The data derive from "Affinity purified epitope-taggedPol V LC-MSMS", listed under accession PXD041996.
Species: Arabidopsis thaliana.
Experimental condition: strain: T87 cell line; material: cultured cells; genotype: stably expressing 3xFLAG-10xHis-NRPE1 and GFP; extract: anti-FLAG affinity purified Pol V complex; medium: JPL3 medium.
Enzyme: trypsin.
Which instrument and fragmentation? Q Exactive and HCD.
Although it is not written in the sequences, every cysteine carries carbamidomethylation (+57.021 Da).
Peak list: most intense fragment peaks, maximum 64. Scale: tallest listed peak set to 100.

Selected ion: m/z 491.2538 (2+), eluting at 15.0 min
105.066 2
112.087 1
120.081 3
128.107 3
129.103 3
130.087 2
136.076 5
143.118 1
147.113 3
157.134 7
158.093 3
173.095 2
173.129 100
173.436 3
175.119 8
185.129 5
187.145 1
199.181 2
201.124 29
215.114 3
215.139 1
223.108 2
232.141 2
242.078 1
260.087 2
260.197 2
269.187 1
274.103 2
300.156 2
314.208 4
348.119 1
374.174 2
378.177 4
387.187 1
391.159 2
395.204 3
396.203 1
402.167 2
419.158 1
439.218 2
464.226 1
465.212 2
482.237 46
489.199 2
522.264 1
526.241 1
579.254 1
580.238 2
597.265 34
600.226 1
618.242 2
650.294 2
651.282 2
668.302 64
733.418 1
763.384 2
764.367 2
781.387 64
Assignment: SIIADSYGR (prob. 99%)
Mods: none; Molecular formula: C42H68N12O15; Theoretical neutral mass: 980.4927 Da; Error: +0.3 ppm; Intensity explained: 88%; Backbone bonds with an ion: 7 of 8; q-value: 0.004; Observed mass: 980.493 Da; Specificity: one end was not made by the enzyme; Residues whose order the peaks leave open: S1-I2
Identified fragments: {"112.087": "imm R-NH3", "136.076": "imm Y", "157.134": "internal IA-CO", "158.093": "y1-NH3+", "173.129": "a2+", "175.119": "y1+", "185.129": "internal IA", "201.124": "b2+", "215.114": "y2-NH3+", "232.141": "y2+", "274.103": "internal ADS", "300.156": "internal IAD", "314.208": "b3+", "378.177": "y3-NH3+", "387.187": "internal IADS", "395.204": "y3+", "464.226": "y4-H2O+", "465.212": "y4-NH3+", "482.237": "y4+", "579.254": "y5-H2O+", "580.238": "y5-NH3+", "597.265": "y5+", "650.294": "y6-H2O+", "651.282": "y6-NH3+", "668.302": "y6+", "781.387": "y7+"}